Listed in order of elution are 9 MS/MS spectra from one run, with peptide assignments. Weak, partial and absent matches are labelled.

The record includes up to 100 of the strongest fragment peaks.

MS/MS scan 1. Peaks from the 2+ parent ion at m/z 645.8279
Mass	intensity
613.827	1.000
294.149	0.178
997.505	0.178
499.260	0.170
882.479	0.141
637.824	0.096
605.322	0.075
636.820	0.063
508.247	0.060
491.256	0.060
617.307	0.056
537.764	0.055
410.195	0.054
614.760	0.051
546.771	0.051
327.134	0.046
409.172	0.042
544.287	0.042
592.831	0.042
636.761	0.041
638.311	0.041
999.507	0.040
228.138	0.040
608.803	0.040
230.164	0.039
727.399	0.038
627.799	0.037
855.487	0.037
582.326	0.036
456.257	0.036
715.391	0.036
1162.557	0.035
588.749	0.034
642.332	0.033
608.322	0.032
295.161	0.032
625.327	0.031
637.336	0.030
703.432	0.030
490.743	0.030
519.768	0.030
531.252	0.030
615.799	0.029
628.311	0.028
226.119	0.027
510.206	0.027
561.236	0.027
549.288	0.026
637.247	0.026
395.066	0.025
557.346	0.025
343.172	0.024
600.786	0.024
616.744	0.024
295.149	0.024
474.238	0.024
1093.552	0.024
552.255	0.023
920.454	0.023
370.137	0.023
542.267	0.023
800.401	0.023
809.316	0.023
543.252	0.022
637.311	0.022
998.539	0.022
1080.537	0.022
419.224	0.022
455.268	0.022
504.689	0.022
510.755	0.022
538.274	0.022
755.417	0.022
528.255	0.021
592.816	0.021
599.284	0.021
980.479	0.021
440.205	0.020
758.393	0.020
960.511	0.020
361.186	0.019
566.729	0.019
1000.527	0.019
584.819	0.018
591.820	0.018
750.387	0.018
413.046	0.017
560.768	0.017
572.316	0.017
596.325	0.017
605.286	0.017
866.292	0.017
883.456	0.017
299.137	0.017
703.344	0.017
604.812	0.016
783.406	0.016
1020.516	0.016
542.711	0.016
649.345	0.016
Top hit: [+57.0215]-NVRDQLVDM[+15.9949]K (unlikely)
Peak identities: 294.149 y2, 409.172 y3, 490.743 b8-17(2+), 499.260 b8(2+), 508.247 y4, 510.755 y8(2+), 542.267 b4, 613.827 p-64(2+), 636.820 p-18(2+), 637.311 p-17(2+), 755.417 a6, 783.406 b6, 882.479 b7, 980.479 b8-17, 997.505 b8, 1020.516 y8, 1080.537 b9-64

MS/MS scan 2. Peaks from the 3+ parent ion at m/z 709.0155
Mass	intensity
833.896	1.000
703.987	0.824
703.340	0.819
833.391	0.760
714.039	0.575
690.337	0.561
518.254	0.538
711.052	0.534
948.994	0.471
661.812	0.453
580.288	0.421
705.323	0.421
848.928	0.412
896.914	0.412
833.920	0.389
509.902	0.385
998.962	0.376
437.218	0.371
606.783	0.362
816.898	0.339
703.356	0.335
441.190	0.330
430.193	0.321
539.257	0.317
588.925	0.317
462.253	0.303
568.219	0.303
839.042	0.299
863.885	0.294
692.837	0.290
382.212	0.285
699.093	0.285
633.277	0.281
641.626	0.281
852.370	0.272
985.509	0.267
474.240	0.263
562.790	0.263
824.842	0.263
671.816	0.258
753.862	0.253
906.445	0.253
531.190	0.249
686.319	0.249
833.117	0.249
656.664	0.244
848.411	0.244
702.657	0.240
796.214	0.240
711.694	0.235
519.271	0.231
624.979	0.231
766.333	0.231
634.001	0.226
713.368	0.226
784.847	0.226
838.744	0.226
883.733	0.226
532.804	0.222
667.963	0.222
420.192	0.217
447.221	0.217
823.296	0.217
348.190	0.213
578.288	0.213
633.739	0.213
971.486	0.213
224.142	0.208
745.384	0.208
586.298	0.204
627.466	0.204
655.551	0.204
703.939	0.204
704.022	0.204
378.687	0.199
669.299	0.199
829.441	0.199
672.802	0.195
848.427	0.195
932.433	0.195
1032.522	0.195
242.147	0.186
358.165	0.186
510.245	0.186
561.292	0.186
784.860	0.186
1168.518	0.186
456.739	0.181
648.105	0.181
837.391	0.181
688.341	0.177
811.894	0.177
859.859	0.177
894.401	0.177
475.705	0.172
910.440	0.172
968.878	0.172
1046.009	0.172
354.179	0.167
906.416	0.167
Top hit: KWDPYKQ[+0.9840]GFGNIATNAEGK (unlikely)
Peak identities: 474.240 b7(2+), 518.254 y5, 561.292 y11(2+), 661.812 b11(2+), 690.337 b5, 703.340 p-17(3+), 753.862 b13(2+), 848.427 y16(2+), 896.914 y17-18(2+), 998.962 y18(2+)

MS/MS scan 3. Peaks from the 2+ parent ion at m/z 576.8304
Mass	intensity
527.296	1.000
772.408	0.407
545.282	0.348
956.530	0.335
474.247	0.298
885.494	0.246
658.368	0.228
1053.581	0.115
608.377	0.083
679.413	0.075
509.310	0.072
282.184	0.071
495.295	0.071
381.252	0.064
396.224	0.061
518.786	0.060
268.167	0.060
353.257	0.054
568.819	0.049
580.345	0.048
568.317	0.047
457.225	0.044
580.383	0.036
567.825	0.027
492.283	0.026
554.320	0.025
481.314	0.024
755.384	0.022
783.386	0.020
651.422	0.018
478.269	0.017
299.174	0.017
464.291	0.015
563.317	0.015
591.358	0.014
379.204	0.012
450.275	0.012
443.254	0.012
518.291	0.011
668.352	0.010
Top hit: VPALNLAPW[+15.9949]R (likely); or VPALNLAP[+15.9949]WR (unlikely)
Peak identities (top candidate): 268.167 b3, 282.184 PAL internal, 299.174 ALN internal, 353.257 a4, 381.252 b4, 396.224 PALN internal, 443.254 y7(2+), 457.225 y3-17, 474.247 y3, 478.269 b5-17, 495.295 b5, 509.310 PALNL internal, 518.786 y9-17(2+), 527.296 y9(2+), 545.282 y4, 567.825 p-18(2+), 568.317 p-17(2+), 568.819 p-17(2+) 13C, 580.345 PALNLA internal, 580.383 a6, 591.358 b6-17, 608.377 b6, 651.422 a7, 658.368 y5, 679.413 b7, 755.384 y6-17, 772.408 y6, 885.494 y7, 956.530 y8, 1053.581 y9

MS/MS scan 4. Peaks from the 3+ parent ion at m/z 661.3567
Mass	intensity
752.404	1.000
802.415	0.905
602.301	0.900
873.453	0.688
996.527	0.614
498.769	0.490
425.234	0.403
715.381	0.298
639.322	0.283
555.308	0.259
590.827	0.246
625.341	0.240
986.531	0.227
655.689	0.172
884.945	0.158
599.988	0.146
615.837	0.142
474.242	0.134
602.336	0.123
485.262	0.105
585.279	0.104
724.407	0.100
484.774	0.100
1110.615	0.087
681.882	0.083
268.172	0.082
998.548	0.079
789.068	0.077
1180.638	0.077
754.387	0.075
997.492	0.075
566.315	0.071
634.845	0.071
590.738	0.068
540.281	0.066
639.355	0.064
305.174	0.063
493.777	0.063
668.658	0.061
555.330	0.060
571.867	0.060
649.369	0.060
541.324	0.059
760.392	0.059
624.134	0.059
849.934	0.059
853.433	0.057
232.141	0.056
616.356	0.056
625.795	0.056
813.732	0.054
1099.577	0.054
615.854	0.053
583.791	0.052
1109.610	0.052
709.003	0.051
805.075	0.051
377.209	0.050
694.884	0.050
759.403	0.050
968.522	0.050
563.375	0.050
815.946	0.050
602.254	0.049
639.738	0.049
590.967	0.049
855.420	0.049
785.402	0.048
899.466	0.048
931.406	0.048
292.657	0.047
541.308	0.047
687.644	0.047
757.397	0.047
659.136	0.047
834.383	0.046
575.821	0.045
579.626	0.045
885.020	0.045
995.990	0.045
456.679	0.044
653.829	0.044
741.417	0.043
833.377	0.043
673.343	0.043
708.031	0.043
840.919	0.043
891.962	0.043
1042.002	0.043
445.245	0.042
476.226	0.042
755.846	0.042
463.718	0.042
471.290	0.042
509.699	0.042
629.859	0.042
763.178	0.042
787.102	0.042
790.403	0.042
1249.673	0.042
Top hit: [+57.0215]-ARPQELPFLASIQNQGR (possible); or ARPQE[+57.0215]LPFLASIQNQGR (unlikely)
Peak identities (top candidate): 232.141 y2, 425.234 b7(2+), 474.242 y4, 484.774 y9-18(2+), 485.262 y9-17(2+), 493.777 y9(2+), 498.769 b8(2+), 555.308 b9(2+), 585.279 y5-17, 590.827 b10(2+), 602.301 y5, 615.837 y11(2+), 625.341 b11-18(2+), 639.322 b5, 655.689 p-17(3+), 681.882 b12-18(2+), 715.381 y6, 724.407 a6, 752.404 b6, 802.415 y7, 873.453 y8, 968.522 y9-18, 986.531 y9, 996.527 b8, 1109.610 b9, 1180.638 b10, 1249.673 b11-18

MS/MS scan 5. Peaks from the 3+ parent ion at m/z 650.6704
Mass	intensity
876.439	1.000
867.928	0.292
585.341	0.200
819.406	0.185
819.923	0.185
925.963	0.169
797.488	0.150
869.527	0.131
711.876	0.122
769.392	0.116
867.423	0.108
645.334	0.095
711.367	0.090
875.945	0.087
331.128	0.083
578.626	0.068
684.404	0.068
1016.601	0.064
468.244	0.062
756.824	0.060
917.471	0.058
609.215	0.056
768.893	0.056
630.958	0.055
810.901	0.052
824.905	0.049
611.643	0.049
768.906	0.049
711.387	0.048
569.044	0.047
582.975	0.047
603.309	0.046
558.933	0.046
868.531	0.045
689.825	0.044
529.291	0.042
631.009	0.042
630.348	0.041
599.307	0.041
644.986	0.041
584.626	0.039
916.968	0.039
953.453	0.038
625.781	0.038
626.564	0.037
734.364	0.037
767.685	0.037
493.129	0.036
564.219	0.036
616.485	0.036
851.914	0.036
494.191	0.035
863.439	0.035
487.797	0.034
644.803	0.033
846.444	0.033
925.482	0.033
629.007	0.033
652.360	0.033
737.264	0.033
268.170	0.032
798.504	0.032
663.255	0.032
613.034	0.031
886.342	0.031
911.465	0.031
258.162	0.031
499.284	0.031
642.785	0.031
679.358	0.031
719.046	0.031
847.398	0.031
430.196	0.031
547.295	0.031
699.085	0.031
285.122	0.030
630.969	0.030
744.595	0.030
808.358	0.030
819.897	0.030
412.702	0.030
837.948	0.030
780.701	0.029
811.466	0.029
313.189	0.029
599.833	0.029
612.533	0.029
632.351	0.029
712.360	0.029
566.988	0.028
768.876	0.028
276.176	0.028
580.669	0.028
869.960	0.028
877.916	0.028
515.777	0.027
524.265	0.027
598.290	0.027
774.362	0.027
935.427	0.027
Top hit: VVNTDYNQ[+0.9840]FAIVYFKK (possible); or VVNTDYN[+0.9840]QFAIVYFKK (possible)
Peak identities (top candidate): 313.189 b3, 331.128 NTD internal, 430.196 VNTD internal, 494.191 NTDY internal, 584.626 y14(3+), 585.341 y4, 644.986 p-17(3+), 684.404 y5, 711.367 y11(2+), 768.893 y12(2+), 797.488 y6, 810.901 y13-17(2+), 819.406 y13(2+), 867.423 y14-18(2+), 867.928 y14-17(2+), 868.531 y7, 876.439 y14(2+), 916.968 y15-18(2+), 917.471 y15-17(2+), 925.963 y15(2+), 935.427 b8

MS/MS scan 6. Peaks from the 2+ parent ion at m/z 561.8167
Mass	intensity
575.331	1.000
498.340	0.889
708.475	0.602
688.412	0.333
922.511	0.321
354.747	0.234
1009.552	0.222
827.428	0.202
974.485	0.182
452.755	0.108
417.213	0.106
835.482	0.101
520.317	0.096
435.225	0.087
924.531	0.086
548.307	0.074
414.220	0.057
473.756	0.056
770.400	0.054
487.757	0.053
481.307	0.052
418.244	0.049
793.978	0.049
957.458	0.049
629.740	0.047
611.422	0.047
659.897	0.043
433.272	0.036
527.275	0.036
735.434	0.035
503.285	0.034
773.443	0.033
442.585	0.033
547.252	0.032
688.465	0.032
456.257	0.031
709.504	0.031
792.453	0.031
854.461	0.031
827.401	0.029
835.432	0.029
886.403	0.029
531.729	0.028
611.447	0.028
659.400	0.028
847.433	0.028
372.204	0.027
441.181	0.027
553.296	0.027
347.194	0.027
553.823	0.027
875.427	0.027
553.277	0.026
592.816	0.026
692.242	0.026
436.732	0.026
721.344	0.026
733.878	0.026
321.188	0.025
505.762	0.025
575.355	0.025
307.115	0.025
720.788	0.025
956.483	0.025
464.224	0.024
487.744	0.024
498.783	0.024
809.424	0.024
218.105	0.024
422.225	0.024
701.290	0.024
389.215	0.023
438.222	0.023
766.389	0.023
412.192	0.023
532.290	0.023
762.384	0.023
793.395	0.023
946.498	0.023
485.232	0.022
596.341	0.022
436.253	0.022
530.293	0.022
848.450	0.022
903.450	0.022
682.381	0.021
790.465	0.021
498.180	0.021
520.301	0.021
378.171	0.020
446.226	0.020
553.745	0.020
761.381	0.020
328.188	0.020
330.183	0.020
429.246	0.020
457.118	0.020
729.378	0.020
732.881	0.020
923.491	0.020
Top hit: ISSFLPW[+3.9949]IR (probable)
Formula: C54H83N13O13
Bond coverage: 6 of 8
Peak identities: 417.213 b4-18, 418.244 y6(2+), 435.225 b4, 452.755 y7-18(2+), 530.293 b5-18, 548.307 b5, 575.331 y4, 688.412 y5, 835.432 b7, 835.482 y6, 922.511 y7, 1009.552 y8

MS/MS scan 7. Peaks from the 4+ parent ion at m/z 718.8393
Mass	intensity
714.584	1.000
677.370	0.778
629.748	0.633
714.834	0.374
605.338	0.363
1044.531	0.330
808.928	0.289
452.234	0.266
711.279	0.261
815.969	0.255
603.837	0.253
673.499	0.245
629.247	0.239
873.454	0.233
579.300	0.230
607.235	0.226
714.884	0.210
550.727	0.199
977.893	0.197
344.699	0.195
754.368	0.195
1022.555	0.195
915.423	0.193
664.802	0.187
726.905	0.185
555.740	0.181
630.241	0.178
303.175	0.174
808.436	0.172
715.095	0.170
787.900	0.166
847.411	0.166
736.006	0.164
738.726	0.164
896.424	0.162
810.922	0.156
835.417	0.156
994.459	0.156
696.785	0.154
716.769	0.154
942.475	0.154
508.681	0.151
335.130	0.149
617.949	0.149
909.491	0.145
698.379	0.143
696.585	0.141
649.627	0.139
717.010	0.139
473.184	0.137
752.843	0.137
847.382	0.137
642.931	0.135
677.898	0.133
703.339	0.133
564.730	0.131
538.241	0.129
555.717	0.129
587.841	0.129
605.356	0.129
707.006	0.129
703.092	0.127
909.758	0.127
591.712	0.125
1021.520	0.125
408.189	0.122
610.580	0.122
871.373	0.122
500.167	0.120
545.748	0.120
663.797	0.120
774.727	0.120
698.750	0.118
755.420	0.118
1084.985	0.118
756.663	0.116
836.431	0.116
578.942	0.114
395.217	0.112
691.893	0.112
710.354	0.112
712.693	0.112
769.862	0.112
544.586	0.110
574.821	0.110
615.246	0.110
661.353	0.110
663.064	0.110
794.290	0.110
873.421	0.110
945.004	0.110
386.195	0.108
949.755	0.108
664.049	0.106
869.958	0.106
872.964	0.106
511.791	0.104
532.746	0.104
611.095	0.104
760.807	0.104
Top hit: WM[+15.9949]GADHADDLQ[+0.9840]YVFGKPFATPLGYR (possible); or W[+15.9949]MGADHADDLQ[+0.9840]YVFGKPFATPLGYR (unlikely)
Peak identities (top candidate): 303.175 y5(2+), 344.699 y6-18(2+), 555.717 b10-18(2+), 564.730 b10(2+), 603.837 y11(2+), 605.338 y5, 617.949 b16(3+), 629.247 b11(2+), 677.370 y12(2+), 714.584 p-17(4+), 714.834 p-17(4+) 13C, 726.905 y13(2+), 808.436 y14(2+), 872.964 y15(2+), 1044.531 y18(2+)

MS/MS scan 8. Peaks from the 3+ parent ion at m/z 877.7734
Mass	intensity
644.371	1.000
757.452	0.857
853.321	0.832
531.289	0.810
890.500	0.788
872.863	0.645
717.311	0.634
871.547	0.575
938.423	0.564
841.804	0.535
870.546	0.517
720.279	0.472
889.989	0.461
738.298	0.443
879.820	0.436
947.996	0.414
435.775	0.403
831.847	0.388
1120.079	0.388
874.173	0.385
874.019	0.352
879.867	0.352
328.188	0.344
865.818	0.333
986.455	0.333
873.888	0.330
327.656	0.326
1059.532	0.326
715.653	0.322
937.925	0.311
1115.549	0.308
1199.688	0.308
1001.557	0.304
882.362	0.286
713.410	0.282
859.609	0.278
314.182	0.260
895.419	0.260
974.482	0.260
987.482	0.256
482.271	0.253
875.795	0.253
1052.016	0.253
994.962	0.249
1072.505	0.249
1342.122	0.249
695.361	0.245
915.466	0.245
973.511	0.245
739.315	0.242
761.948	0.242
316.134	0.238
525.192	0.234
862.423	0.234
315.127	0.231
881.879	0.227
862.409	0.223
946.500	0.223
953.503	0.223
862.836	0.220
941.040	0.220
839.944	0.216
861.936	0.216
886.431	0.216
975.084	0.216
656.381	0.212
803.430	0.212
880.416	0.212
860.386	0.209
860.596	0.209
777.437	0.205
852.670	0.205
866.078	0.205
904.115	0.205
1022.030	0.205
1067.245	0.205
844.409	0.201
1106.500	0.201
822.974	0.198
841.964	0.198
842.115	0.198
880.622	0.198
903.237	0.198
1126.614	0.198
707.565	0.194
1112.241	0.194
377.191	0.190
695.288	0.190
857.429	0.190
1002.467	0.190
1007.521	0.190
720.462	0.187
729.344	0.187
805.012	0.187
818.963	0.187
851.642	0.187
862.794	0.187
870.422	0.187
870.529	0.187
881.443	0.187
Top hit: SVSEN[+0.9840]GYDPQQNLNDVLLLQLDR (probable)
Formula: C112H179N31O42
Bond coverage: 9 of 22
Peak identities: 314.182 y5-17(2+), 328.188 DVL internal, 435.775 y7(2+), 531.289 y4, 644.371 y5, 656.381 y11(2+), 713.410 y12(2+), 720.279 b7-18, 738.298 b7, 757.452 y6, 777.437 y13(2+), 853.321 b8, 870.546 y7, 871.547 y7 13C, 889.989 y15(2+)

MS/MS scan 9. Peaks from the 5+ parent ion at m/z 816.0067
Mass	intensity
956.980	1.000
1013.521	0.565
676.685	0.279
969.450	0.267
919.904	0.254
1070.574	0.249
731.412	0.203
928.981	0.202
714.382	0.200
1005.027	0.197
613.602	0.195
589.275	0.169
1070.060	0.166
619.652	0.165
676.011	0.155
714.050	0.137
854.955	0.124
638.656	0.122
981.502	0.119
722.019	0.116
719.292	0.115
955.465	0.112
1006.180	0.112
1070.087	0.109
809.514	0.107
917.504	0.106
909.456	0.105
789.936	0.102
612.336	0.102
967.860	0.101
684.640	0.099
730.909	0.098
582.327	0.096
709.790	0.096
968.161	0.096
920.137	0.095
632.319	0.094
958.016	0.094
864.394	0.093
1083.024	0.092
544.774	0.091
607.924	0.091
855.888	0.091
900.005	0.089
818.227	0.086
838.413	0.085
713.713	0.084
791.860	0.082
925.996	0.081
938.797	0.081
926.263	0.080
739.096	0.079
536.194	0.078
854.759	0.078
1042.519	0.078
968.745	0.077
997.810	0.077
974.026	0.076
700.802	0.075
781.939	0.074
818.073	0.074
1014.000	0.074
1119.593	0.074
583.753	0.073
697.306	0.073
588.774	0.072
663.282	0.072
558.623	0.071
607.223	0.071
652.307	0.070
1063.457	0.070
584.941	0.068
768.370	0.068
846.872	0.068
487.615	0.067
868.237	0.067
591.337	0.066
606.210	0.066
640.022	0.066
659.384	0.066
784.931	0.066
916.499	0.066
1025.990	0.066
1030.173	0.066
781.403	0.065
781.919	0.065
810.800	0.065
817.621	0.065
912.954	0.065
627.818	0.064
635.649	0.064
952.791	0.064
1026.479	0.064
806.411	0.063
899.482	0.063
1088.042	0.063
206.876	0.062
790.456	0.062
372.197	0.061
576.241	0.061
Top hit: DLM[+15.9949]DDLKSELSGNFEQVILGMM[+31.9898]TPTVLYDVQELRK (unlikely); or DLM[+15.9949]DDLKSELSGNFEQVILGM[+31.9898]MTPTVLYDVQELRK (unlikely)
Peak identities (top candidate): 487.615 y12(3+), 582.327 y9(2+), 588.774 b10(2+), 606.210 b5, 676.011 y17(3+), 713.713 y18(3+), 714.050 y18(3+) 13C, 714.382 y18(3+) 13C2, 719.292 b6, 730.909 y12(2+), 846.872 b15-18(2+), 855.888 b15(2+), 919.904 b16(2+), 956.980 y16(2+), 969.450 b17(2+), 1005.027 y17-17(2+), 1013.521 y17(2+), 1025.990 b18(2+), 1063.457 b9, 1070.060 y18(2+), 1119.593 y19(2+)

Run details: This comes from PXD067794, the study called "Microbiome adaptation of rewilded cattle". The sample analysed here came from Bos taurus. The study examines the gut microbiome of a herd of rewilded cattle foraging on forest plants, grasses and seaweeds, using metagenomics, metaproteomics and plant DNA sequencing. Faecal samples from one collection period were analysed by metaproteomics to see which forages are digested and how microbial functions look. Sample conditions: material: feces; setting: rewilded free-ranging herd, forest and coastal foraging; extract: microbial cell protein, in-gel tryptic digest. Digestion: trypsin. The spectra were recorded on timsTOF Pro.